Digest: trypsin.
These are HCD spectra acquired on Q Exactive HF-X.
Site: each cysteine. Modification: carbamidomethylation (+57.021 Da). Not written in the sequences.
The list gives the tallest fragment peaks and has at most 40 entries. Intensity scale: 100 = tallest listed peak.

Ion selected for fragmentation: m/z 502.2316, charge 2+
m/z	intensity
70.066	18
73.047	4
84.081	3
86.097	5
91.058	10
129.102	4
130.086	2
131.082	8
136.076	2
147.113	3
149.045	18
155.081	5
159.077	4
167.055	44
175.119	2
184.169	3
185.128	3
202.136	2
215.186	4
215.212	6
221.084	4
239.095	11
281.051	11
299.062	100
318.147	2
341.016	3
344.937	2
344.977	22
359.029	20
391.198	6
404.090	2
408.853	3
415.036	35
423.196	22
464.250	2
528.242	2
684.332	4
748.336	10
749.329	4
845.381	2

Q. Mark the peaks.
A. 147.11 -> y1 +K; 528.24 -> y4 +YM(ox)A; 748.34 -> y6 +GY; 845.38 -> y7 +P; 423.20 -> y7++; 159.08 -> b2 +SA; 129.10 -> y1-H2O; 130.09 -> y1-NH3; 464.25 -> y4-CH4SO; 684.33 -> y6-CH4SO; 391.20 -> y7-CH4SO++; 131.08 -> a2; 70.07 -> immonium P; 84.08 -> immonium K-NH3; 136.08 -> immonium Y

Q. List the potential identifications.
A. SAPGYYM(ox)AK (confidence 98%)

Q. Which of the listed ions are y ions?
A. y1, y4, y6 and y7.

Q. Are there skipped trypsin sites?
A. The peptide contains none.

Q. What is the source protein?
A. Glycogen phosphorylase (GPH1, P06738), residues 680 to 688.

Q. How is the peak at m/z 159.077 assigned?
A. The peak at m/z 159.077 belongs to b2, i.e. the first 2 residues (SA), charge 1+.